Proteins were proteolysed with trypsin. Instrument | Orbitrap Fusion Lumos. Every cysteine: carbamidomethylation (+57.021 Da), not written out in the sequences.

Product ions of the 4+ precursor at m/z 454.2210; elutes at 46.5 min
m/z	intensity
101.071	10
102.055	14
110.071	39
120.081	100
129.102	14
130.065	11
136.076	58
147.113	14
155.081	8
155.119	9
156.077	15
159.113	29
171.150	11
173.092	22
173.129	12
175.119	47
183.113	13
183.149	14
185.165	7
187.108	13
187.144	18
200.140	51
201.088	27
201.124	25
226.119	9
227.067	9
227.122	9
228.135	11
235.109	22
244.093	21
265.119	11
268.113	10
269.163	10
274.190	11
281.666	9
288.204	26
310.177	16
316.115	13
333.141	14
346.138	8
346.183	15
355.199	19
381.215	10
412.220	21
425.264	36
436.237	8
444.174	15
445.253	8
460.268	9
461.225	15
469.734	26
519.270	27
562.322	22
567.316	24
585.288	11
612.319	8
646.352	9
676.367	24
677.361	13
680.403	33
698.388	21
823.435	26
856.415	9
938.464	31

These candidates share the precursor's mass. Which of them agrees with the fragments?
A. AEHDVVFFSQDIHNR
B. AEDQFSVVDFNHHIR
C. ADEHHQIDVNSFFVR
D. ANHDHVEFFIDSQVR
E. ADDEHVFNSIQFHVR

Option B.

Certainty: 99%
Peaks accounted for:
y1: 175.119
y2: 288.204
y3: 425.264
y4: 562.322
y4^2: 281.666
y5: 676.367
y6: 823.435
y6^2: 412.220
y7: 938.464
y7^2: 469.734
y8^2: 519.270
y10^2: 612.319
b2: 201.088
b3: 316.115
b4: 444.174
y7-17^2: 461.225
a2: 173.092
int(SV-28): 159.113
int(SV): 187.108
int(FS): 235.109
int(DQ): 244.093
imm. Q: 101.071
imm. E: 102.055
imm. H: 110.071
imm. F: 120.081